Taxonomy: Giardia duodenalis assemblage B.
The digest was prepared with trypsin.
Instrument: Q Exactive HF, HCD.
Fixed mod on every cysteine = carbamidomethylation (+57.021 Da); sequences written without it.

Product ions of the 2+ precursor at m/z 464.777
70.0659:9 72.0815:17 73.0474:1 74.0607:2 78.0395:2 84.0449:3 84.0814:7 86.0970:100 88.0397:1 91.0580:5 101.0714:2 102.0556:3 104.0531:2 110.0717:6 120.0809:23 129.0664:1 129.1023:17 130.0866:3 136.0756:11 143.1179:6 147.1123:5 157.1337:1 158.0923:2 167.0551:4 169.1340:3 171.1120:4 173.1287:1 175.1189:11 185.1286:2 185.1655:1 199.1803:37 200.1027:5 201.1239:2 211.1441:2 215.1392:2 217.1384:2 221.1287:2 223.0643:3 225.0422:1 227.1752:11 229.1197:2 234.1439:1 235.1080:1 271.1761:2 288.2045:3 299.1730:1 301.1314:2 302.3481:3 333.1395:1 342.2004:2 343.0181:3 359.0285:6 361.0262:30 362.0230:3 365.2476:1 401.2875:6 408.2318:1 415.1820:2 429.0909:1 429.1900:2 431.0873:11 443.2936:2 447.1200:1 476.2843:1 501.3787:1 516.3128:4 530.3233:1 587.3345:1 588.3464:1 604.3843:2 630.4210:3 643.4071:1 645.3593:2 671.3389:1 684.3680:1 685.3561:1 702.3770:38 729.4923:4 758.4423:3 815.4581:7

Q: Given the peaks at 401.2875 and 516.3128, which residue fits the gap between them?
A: A difference of 115.0253 is observed; it matches aspartate (D), residue mass 115.0269.

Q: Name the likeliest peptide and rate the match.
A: LLGEDLLR, high

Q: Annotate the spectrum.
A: immonium E-H2O at 84.0449; immonium L/I at 86.0970; immonium D at 88.0397; immonium E at 102.0556; internal LG-CO at 143.1179; y1-NH3 at 158.0923; internal LG at 171.1120; y1 at 175.1189; a2 at 199.1803; internal DL-CO at 201.1239; b2 at 227.1752; internal DL at 229.1197; y2-NH3 at 271.1761; y2 at 288.2045; internal DLL at 342.2004; y3 at 401.2875; y7^2 at 408.2318; internal LGED at 415.1820; y4 at 516.3128; y5 at 645.3593; y6-H2O at 684.3680; y6-NH3 at 685.3561; y6 at 702.3770; y7 at 815.4581

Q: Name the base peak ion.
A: mz=86.0970; ion=immonium L/I; description=the immonium ion of leucine or isoleucine